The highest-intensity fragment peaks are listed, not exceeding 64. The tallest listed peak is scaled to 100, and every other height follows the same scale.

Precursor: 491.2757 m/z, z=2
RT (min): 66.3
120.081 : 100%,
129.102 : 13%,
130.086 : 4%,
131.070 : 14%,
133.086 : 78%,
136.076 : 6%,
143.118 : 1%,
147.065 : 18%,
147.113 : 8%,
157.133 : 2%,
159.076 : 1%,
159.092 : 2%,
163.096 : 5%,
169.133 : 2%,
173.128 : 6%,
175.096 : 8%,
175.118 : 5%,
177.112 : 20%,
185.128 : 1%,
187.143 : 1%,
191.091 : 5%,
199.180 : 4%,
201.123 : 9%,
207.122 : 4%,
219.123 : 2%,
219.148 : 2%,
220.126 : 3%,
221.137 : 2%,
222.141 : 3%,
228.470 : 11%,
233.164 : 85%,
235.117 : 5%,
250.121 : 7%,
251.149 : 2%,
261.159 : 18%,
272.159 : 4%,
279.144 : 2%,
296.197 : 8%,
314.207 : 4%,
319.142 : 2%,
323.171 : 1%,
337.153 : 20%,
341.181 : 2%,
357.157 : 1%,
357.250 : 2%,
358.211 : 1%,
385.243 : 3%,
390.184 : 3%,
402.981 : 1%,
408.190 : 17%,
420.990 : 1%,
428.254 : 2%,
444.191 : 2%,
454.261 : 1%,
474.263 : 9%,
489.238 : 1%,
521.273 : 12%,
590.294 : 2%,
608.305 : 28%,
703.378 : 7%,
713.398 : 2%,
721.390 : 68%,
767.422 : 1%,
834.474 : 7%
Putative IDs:
- FILSLASCK (0.99)
Mods: none
Elemental formula: C45H76N10O12S
Precursor error: +0.4 ppm
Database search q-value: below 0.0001
From protein: RNA cytidine acetyltransferase (NAT10, Q9H0A0)
Position in protein: 187-195
Organism: Homo sapiens
Measured neutral mass: 980.537 Da
Stretches of unproven order: none
Fragment annotation: 120.08 = immonium F, 129.10 = y1-H2O, 130.09 = y1-NH3, 147.11 = y1, 157.13 = LA-CO internal, 159.08 = AS internal, 173.13 = LS-CO internal, 185.13 = LA internal, 201.12 = LS internal, 233.16 = a2, 250.12 = y2, 261.16 = b2, 272.16 = SLA internal, 296.20 = ILS-H2O internal, 314.21 = ILS internal, 319.14 = y3-H2O, 337.15 = y3, 385.24 = LSLA internal, 390.18 = y4-H2O, 408.19 = y4, 521.27 = y5, 590.29 = y6-H2O, 608.31 = y6, 703.38 = y7-H2O, 721.39 = y7, 834.47 = y8

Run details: Sample origin: Homo sapiens. Cleaved with trypsin. The instrument in this experiment was Orbitrap Exploris 480; ions were fragmented by HCD.